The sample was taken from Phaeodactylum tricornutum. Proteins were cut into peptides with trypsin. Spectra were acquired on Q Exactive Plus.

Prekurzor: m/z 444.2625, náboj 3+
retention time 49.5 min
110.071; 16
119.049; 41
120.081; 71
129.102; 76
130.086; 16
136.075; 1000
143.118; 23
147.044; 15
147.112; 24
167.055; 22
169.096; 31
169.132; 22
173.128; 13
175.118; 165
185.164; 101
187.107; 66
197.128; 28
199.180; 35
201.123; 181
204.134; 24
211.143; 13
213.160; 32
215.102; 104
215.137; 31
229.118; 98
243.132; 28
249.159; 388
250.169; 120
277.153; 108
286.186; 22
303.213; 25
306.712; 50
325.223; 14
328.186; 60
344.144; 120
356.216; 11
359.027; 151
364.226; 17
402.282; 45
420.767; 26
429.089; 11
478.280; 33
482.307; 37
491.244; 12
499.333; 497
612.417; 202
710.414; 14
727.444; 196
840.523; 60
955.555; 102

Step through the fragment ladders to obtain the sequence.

Precursor at m/z 444.2625 and 3+, hence neutral mass 1329.766 Da.

y ladder, read from the C-terminal end, beginning with water plus a proton (19.018):
y1 175.118: +156.100 = R
y2 303.213: +128.095 = K
y3 402.282: +99.069 = V
y4 499.333: +97.051 = P
y5 612.417: +113.084 = L/I
y6 727.444: +115.027 = D
y7 840.523: +113.079 = L/I
y8 955.555: +115.032 = D
Last y -> MH+ (whole peptide): 375.22 = a stretch that the mass alone does not identify

b series, reading in from the N-terminus, initial value a proton (1.007):
b2 277.153: +276.146 = a gap, perhaps L/I + Y
b4 491.244: +214.091 = a gap, perhaps D + V

Given the precursor mass, the b ion at 277.153 and the y ion at 955.555 break bonds that are 99.07 apart: V

What the steps support is [gap 276.146]VDLDLPVKR; they leave the rest open. Leu and Ile weigh the same, so both are written L.

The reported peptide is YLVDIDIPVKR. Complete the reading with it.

YL weighs 276.147, for the gap of 276.146.
Calculated mass 1329.766 Da; observed 1329.766 Da.

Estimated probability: 0.99
Fragment ions: 175.118 y1, 303.213 y2, 402.282 y3, 499.333 y4, 250.169 y4++, 612.417 y5, 306.712 y5++, 727.444 y6, 364.226 y6++, 840.523 y7, 420.767 y7++, 955.555 y8, 478.280 y8++, 277.153 b2, 491.244 b4, 286.186 y2-NH3, 482.307 y4-NH3, 710.414 y6-NH3, 249.159 a2, 169.132 internal-PV-CO, 185.164 internal-LV-CO, 187.107 internal-VD-CO, 197.128 internal-PV, 201.123 internal-DI-CO, 211.143 internal-IP, 213.160 internal-LV, 215.102 internal-VD, 229.118 internal-DI, 325.223 internal-PVK, 328.186 internal-LVD, 344.144 internal-DID, 136.075 Imm-Y